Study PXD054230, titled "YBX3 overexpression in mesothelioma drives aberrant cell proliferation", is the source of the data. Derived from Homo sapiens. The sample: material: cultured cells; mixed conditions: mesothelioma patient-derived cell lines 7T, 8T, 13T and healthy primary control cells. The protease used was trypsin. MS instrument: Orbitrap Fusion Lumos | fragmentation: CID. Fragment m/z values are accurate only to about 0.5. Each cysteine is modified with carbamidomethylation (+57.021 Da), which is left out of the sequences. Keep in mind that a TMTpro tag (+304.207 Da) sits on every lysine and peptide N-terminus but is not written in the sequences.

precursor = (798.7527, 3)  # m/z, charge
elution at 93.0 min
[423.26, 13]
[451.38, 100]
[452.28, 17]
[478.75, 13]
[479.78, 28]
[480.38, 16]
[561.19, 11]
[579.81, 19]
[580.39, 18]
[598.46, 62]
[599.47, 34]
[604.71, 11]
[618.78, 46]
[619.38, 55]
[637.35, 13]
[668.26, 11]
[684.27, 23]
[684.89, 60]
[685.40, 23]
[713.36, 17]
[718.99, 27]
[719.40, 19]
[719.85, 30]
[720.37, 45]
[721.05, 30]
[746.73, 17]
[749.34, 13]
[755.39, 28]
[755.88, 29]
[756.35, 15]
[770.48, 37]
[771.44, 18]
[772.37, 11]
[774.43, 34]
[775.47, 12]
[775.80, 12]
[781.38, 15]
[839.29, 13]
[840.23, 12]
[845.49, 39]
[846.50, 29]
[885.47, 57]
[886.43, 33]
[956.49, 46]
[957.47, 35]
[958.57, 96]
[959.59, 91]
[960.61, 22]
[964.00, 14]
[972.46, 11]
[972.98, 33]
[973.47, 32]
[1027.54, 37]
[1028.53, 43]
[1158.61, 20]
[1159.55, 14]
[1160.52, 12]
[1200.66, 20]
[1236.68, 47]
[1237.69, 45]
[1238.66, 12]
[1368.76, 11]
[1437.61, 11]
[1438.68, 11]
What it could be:
#1 LNLEAIN(deam)YMAADGDFK, 0.85
#2 LN(deam)LEAINYMAADGDFK, 0.05
These differ only in where the modification sits.
PTMs: deamidation on N7 | Chemical formula: C95[13C]14H170N20[15N]4O33S | Calculated monoisotopic mass: 2393.2434 Da | Share of listed intensity explained: 54% | Backbone bonds with an ion: 11 of 15 | Protein match: Galectin-1 (LGALS1, P09382) | Species: Homo sapiens | Measured neutral mass: 2393.236 Da | Stretches of unproven order: L1-E4, N7-Y8
Annotation, assuming the first: {"y1": 451.38, "y1 M+1": 452.28, "y6++": 478.75, "y8++": 579.81, "y2": 598.46, "b8++": 618.78, "b9++": 684.27, "y3": 713.36, "y10++": 718.99, "b10++": 720.37, "b11++": 755.88, "y4": 770.48, "y4 M+1": 771.44, "b4": 774.43, "y11++": 775.80, "b5": 845.49, "y5": 885.47, "y5 M+1": 886.43, "y6": 956.49, "y6 M+1": 957.47, "b6": 958.57, "b15++": 972.46, "y7": 1027.54, "y8": 1158.61, "y8 M+1": 1159.55, "b8": 1236.68, "b8 M+1": 1237.69, "b10": 1438.68}